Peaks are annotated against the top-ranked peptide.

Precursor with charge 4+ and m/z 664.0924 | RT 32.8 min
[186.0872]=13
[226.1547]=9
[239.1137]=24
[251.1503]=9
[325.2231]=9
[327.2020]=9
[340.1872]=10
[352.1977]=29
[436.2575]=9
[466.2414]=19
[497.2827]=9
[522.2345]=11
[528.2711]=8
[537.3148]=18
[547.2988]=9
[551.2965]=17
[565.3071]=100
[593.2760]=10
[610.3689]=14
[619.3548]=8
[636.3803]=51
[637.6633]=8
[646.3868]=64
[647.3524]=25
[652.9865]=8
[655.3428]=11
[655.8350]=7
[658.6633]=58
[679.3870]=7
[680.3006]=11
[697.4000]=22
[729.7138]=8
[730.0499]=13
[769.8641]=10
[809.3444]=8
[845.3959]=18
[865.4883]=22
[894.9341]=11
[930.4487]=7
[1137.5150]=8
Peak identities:
865.49	b9
697.40	b7
466.24	IQSH internal
845.40	y15++
610.37	b6
894.93	y16++
522.23	y4
680.30	y6
593.28	y5
497.28	b5
809.34	y7
1137.52	y10
652.99	y18+++
930.45	y17++
679.39	b7-H2O
Best match: RPGSVISPAVSIQSHSQLESASMER, 0.90
Modified residues: none | Calculated mass: 2652.3290 Da | Error: +4.3 ppm | Intensity explained: 25% | Backbone bonds with an ion: 11 of 24 | Precursor neutral mass: 2652.340 Da

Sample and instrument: Sample details: organism: Botrytis cinerea; strain: B05.10; material: mycelium; genotype: wild type; medium: YEPD; extract: anti-lactyllysine enriched tryptic peptides. The digest was prepared with trypsin. MS/MS on Q Exactive HF, fragmentation by HCD.